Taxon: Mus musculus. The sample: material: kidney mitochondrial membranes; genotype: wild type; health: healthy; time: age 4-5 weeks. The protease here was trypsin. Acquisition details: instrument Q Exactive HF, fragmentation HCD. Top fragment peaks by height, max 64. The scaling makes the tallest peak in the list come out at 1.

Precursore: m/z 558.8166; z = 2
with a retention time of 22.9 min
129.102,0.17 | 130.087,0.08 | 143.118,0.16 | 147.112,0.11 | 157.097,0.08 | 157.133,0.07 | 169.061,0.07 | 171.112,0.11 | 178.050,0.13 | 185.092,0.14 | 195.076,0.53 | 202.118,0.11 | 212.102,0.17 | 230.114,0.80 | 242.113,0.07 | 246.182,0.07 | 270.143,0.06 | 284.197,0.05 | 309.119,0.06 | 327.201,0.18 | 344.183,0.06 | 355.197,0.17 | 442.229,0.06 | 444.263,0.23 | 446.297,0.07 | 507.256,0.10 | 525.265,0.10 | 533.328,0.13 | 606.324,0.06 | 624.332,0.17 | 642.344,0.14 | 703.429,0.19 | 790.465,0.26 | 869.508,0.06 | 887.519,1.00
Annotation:
y1-H2O	129.102
y1-NH3	130.087
int. GI-CO	143.118
y1	147.112
int. PS-CO	157.097
int. GI	171.112
int. PS	185.092
a2	202.118
b2-H2O	212.102
b2	230.114
int. PSG	242.113
y2	246.182
int. PSGI	355.197
int. PSGIS	442.229
y9++	444.263
y4	446.297
y5	533.328
y7	703.429
y8	790.465
y9-H2O	869.508
y9	887.519
Peptide call: TQPSGISTVVK (99%)
Formula: C48H85N13O17; Calculated monoisotopic mass: 1115.6186 Da; Precursor mass error: +0.0 ppm; Intensity explained: 70%; Bonds covered: 7 of 10; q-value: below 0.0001; From protein: Low-density lipoprotein receptor-related protein 2 (Lrp2, A2ARV4); Residues: 2636-2646; Neutral mass: 1115.619 Da